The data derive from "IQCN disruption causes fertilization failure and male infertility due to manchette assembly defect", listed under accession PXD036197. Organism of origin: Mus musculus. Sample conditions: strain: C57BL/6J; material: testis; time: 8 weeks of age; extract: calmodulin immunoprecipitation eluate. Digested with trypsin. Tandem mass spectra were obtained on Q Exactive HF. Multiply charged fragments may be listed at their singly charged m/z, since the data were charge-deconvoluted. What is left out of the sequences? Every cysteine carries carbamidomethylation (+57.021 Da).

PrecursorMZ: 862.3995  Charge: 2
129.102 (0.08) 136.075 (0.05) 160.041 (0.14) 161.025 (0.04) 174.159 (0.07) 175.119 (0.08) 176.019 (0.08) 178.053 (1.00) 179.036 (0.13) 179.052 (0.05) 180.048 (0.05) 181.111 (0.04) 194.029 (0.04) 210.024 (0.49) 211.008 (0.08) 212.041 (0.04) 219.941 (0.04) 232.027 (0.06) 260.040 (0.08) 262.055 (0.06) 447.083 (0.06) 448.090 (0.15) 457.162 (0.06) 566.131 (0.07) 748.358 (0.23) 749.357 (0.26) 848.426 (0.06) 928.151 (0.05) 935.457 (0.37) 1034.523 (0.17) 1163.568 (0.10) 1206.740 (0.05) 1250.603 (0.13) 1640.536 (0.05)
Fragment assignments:
- y1 +R, 175.119
- y6, 749.357
- y7 +V, 848.426
- y8 +S, 935.457
- y9 +V, 1034.523
- y10 +E, 1163.568
- y11 +S, 1250.603
- b6-NH3, 457.162
Possible peptides:
1. GSSGNASEVSVACLTER | 90%
Calculated mass: 1722.7843 Da
Share of listed intensity explained: 27%
Backbone bonds with an ion: 7 of 16
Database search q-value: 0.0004
Protein match: Cytospin-A (Specc1l, Q2KN98)
Residues: 384-400
Protein's organism: Mus musculus
Order taken from the database: G1-A6, A12-E16